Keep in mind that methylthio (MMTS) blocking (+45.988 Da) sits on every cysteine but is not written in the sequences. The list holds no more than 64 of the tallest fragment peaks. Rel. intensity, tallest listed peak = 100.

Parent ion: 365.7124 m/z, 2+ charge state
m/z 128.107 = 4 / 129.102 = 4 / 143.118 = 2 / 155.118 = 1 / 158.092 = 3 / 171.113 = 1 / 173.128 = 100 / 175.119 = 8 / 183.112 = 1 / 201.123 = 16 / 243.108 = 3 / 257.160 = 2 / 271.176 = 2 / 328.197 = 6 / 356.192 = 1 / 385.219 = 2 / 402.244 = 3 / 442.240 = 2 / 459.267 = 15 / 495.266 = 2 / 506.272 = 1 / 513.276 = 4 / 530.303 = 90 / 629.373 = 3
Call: TVAGGGLR
Conf.: confident, 99%
Calculated mass: 729.4133 Da | Explained intensity: 94% | Bond coverage: 5 of 7 | Organism: Marchantia polymorpha | Neutral mass: 729.410 Da
Fragment assignments: [(143.118, "internal-VA-CO"), (158.092, "y1-NH3"), (171.113, "internal-VA"), (173.128, "a2"), (175.119, "y1"), (183.112, "b2-H2O"), (201.123, "b2"), (243.108, "internal-AGGG"), (271.176, "y2-NH3"), (328.197, "y3-NH3"), (385.219, "y4-NH3"), (402.244, "y4"), (442.240, "y5-NH3"), (459.267, "y5"), (513.276, "y6-NH3"), (530.303, "y6"), (629.373, "y7")]

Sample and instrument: Sample from Marchantia polymorpha. Enzyme: trypsin. Instrument used: Orbitrap Exploris 480. Fragmentation used: HCD.